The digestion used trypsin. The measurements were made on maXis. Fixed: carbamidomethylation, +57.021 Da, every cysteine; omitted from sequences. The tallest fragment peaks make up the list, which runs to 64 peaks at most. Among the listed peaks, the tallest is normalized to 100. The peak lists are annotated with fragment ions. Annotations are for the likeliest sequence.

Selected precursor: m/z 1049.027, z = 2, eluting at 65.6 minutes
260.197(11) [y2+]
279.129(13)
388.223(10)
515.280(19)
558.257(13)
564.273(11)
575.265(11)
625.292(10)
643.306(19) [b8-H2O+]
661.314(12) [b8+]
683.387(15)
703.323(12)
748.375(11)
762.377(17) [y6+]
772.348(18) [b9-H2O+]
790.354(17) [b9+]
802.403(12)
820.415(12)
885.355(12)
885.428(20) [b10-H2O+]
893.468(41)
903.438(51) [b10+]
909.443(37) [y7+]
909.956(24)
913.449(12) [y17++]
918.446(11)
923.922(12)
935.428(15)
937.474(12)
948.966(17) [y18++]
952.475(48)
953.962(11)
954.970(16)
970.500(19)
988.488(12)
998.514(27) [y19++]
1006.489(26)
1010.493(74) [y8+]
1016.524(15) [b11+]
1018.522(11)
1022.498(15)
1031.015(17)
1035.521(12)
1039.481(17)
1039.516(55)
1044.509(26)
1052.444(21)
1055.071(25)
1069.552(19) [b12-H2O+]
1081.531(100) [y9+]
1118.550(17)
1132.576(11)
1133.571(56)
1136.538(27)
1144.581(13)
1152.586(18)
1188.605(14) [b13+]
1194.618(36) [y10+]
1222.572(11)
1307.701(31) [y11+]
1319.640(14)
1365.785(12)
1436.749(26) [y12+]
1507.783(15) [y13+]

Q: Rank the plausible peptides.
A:
1. TVAGSSSAELLATFCDNILK (high, 99%)